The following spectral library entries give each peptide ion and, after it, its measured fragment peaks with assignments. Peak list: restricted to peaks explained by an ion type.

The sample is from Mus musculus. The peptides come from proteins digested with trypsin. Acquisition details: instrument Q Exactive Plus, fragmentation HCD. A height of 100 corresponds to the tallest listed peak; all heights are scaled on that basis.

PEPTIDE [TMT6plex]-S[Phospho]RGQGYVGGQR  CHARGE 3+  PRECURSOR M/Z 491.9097
136.078	11	immonium Y
158.095	4	y1-NH3
175.122	14	y1
228.153	2	b2-H3PO4++
230.170	8	cleaved tag
256.663	2	b3-H3PO4++
320.693	2	b4-H3PO4++
360.201	2	y3
417.220	17	y4
430.733	4	b6-H3PO4++
459.251	100	p-H3PO4+++
479.722	2	b6++
480.270	3	b7-H3PO4++
508.776	4	b8-H3PO4++
516.290	9	y5
537.288	4	b9-H3PO4++
539.282	2	y10++
586.281	2	b9++
679.354	3	y6
736.374	5	y7
Confidence in the match: secure, 99%